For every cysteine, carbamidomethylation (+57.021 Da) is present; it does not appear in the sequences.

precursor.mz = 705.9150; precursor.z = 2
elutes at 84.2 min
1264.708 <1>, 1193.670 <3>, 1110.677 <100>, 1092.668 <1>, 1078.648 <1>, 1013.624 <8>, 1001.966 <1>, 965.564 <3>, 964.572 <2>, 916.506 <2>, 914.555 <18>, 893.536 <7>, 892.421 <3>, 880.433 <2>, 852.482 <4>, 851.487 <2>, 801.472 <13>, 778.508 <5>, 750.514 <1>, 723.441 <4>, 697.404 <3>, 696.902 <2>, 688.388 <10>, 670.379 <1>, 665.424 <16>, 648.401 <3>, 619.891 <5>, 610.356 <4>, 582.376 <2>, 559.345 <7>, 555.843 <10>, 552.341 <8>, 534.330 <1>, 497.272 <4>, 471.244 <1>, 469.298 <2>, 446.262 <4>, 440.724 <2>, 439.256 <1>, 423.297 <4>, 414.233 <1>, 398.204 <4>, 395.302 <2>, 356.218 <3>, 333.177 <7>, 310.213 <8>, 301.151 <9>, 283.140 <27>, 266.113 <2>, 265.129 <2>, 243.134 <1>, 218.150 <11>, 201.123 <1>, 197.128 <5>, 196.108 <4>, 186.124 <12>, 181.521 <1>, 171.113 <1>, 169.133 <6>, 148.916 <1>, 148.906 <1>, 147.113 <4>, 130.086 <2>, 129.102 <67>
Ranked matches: {"DGKPVLIELIDAK": "high, 99%"}
Modified residues: none
Chemical formula: C64H111N15O20
Calculated monoisotopic mass: 1409.8130 Da
Precursor error: +1.7 ppm
Cleavages seen: 12 of 12
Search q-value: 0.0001
From protein: dihydrolipoyl dehydrogenase (KIW84_040884, A0A9D4X8H0)
Protein positions: 324-336
Species: Pisum sativum
Precursor neutral mass: 1409.815 Da
Residues the ladder does not order: none
Explained peaks:
1264.708 <1> b12, 1193.670 <3> b11, 1110.677 <100> y10, 1092.668 <1> y10-H2O, 1078.648 <1> b10, 1013.624 <8> y9, 1001.966 <1> ?, 965.564 <3> b9, 964.572 <2> ?, 916.506 <2> ?, 914.555 <18> y8, 893.536 <7> ?, 892.421 <3> ?, 880.433 <2> ?, 852.482 <4> b8, 851.487 <2> ?, 801.472 <13> y7, 778.508 <5> ?, 750.514 <1> ?, 723.441 <4> b7, 697.404 <3> precursor-NH3^2, 696.902 <2> precursor-H2O^2, 688.388 <10> y6, 670.379 <1> y6-H2O, 665.424 <16> internal PVLIEL, 648.401 <3> y12^2, 619.891 <5> y11^2, 610.356 <4> b6, 582.376 <2> ?, 559.345 <7> y5, 555.843 <10> y10^2, 552.341 <8> internal PVLIE, 534.330 <1> ?, 497.272 <4> b5, 471.244 <1> internal ELID, 469.298 <2> ?, 446.262 <4> y4, 440.724 <2> ?, 439.256 <1> ?, 423.297 <4> internal PVLI, 414.233 <1> ?, 398.204 <4> b4, 395.302 <2> ?, 356.218 <3> internal LIE, 333.177 <7> y3, 310.213 <8> internal PVL, 301.151 <9> b3, 283.140 <27> b3-H2O, 266.113 <2> ?, 265.129 <2> ?, 243.134 <1> internal IE, 218.150 <11> y2, 201.123 <1> y2-NH3, 197.128 <5> internal PV, 196.108 <4> ?, 186.124 <12> internal GK, 181.521 <1> ?, 171.113 <1> ?, 169.133 <6> internal PV-CO, 148.916 <1> ?, 148.906 <1> ?, 147.113 <4> y1, 130.086 <2> y1-NH3, 129.102 <67> y1-H2O

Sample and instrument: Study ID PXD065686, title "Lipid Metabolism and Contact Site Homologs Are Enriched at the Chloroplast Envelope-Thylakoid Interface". Sampled organism(s): Lathyrus oleraceus. The sample: material: chloroplast membrane fraction; extract: sucrose gradient membrane fraction, in-gel tryptic digest. Digested with trypsin. The instrument used was Orbitrap Eclipse.